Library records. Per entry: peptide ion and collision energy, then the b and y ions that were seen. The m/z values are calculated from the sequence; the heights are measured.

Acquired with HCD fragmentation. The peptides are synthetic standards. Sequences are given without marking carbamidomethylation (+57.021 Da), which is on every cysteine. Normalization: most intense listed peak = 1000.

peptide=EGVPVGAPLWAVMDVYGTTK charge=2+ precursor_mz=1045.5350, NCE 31
```
- 147.113 Th, 21 (y1)
- 187.071 Th, 141 (b2)
- 248.160 Th, 35 (y2)
- 286.140 Th, 75 (b3)
- 349.208 Th, 31 (y3)
- 383.193 Th, 96 (b4)
- 406.230 Th, 124 (y4)
- 482.261 Th, 41 (b5)
- 539.282 Th, 28 (b6)
- 569.293 Th, 165 (y5)
- 610.320 Th, 176 (b7)
- 635.810 Th, 6 (y11(2+))
- 668.361 Th, 164 (y6)
- 740.879 Th, 129 (y13(2+))
- 776.397 Th, 27 (y14(2+))
- 783.388 Th, 126 (y7)
- 820.456 Th, 16 (b9)
- 854.442 Th, 8 (y16(2+))
- 902.969 Th, 452 (y17(2+))
- 914.429 Th, 247 (y8)
- 952.503 Th, 21 (y18(2+))
- 1006.536 Th, 10 (b10)
- 1013.497 Th, 225 (y9)
- 1084.534 Th, 340 (y10)
- 1270.614 Th, 243 (y11)
- 1383.698 Th, 55 (y12)
- 1480.750 Th, 1000 (y13)
- 1551.788 Th, 71 (y14)
- 1608.809 Th, 234 (y15)
- 1707.877 Th, 32 (y16)
- 1804.930 Th, 57 (y17)
```

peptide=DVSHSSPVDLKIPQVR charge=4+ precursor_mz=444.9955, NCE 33
```
- 175.119 Th, 61 (y1)
- 215.103 Th, 58 (b2)
- 250.153 Th, 85 (y4(2+))
- 274.187 Th, 21 (y2)
- 285.192 Th, 2 (y7(3+))
- 302.135 Th, 3 (b3)
- 306.695 Th, 9 (y5(2+))
- 307.132 Th, 13 (b6(2+))
- 355.659 Th, 29 (b7(2+))
- 370.742 Th, 77 (y6(2+))
- 388.908 Th, 24 (y10(3+))
- 402.246 Th, 33 (y3)
- 427.285 Th, 75 (y7(2+))
- 439.194 Th, 30 (b4)
- 484.798 Th, 144 (y8(2+))
- 492.616 Th, 18 (y13(3+))
- 499.299 Th, 1000 (y4)
- 521.626 Th, 27 (y14(3+))
- 526.226 Th, 31 (b5)
- 534.332 Th, 36 (y9(2+))
- 582.859 Th, 54 (y10(2+))
- 612.383 Th, 339 (y5)
- 613.258 Th, 182 (b6)
- 626.375 Th, 14 (y11(2+))
- 639.838 Th, 4 (b12(2+))
- 669.891 Th, 38 (y12(2+))
- 740.478 Th, 115 (y6)
- 809.379 Th, 7 (b8)
- 853.562 Th, 22 (y7)
- 924.406 Th, 7 (b9)
- 968.589 Th, 27 (y8)
- 1037.490 Th, 5 (b10)
- 1067.657 Th, 4 (y9)
```

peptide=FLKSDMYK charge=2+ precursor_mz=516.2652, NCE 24
```
- 147.113 Th, 183 (y1)
- 261.160 Th, 296 (b2)
- 310.176 Th, 67 (y2)
- 386.189 Th, 371 (y6(2+))
- 389.255 Th, 19 (b3)
- 441.217 Th, 167 (y3)
- 442.731 Th, 238 (y7(2+))
- 476.287 Th, 18 (b4)
- 556.244 Th, 36 (y4)
- 591.314 Th, 141 (b5)
- 643.276 Th, 409 (y5)
- 722.354 Th, 83 (b6)
- 771.371 Th, 1000 (y6)
- 884.455 Th, 132 (y7)
- 885.417 Th, 118 (b7)
```

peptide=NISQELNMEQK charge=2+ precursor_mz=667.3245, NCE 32
```
- 147.113 Th, 62 (y1)
- 228.134 Th, 454 (b2)
- 275.171 Th, 94 (y2)
- 315.166 Th, 83 (b3)
- 404.214 Th, 95 (y3)
- 443.225 Th, 10 (b4)
- 535.254 Th, 175 (y4)
- 572.267 Th, 54 (b5)
- 649.297 Th, 240 (y5)
- 762.381 Th, 292 (y6)
- 891.424 Th, 344 (y7)
- 1019.483 Th, 155 (y8)
- 1106.515 Th, 1000 (y9)
```

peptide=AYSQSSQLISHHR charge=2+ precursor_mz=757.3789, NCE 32
```
- 175.119 Th, 927 (y1)
- 235.108 Th, 591 (b2)
- 312.178 Th, 742 (y2)
- 536.269 Th, 806 (y4)
- 649.353 Th, 714 (y5)
- 721.860 Th, 539 (y12(2+))
- 762.437 Th, 729 (y6)
- 1064.560 Th, 1000 (y9)
- 1279.650 Th, 617 (y11)
```

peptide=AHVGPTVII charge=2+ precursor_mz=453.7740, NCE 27
```
- 132.102 Th, 281 (y1)
- 209.103 Th, 48 (b2)
- 245.186 Th, 217 (y2)
- 282.150 Th, 14 (b6(2+))
- 308.172 Th, 105 (b3)
- 331.685 Th, 25 (b7(2+))
- 365.193 Th, 48 (b4)
- 388.227 Th, 7 (b8(2+))
- 563.294 Th, 178 (b6)
- 662.362 Th, 1000 (b7)
- 775.446 Th, 300 (b8)
```

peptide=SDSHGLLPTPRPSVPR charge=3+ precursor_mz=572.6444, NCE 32
```
- 175.119 Th, 31 (y1)
- 186.124 Th, 5 (y3(2+))
- 203.066 Th, 43 (b2)
- 272.172 Th, 8 (y2)
- 278.166 Th, 5 (y5(2+))
- 290.098 Th, 7 (b3)
- 404.203 Th, 5 (b8(2+))
- 404.743 Th, 23 (y7(2+))
- 427.157 Th, 74 (b4)
- 455.267 Th, 7 (y8(2+))
- 484.179 Th, 40 (b5)
- 503.793 Th, 167 (y9(2+))
- 555.325 Th, 43 (y5)
- 560.335 Th, 170 (y10(2+))
- 581.304 Th, 10 (b11(2+))
- 597.263 Th, 48 (b6)
- 616.877 Th, 174 (y11(2+))
- 645.388 Th, 1000 (y12(2+))
- 673.347 Th, 6 (b13(2+))
- 710.347 Th, 40 (b7)
- 713.917 Th, 82 (y13(2+))
- 722.881 Th, 14 (b14(2+))
- 757.434 Th, 41 (y14(2+))
- 908.447 Th, 4 (b9)
- 1006.579 Th, 5 (y9)
```

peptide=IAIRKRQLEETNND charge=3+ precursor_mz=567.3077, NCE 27
```
- 134.045 Th, 143 (y1)
- 185.128 Th, 36 (b2)
- 248.088 Th, 135 (y2)
- 362.131 Th, 13 (y3)
- 369.758 Th, 5 (b6(2+))
- 433.788 Th, 14 (b7(2+))
- 463.178 Th, 7 (y4)
- 490.330 Th, 34 (b8(2+))
- 554.851 Th, 172 (b9(2+))
- 619.372 Th, 308 (b10(2+))
- 669.896 Th, 239 (b11(2+))
- 726.918 Th, 1000 (b12(2+))
- 758.397 Th, 9 (y12(2+))
- 783.939 Th, 298 (b13(2+))
- 793.916 Th, 10 (y13(2+))
```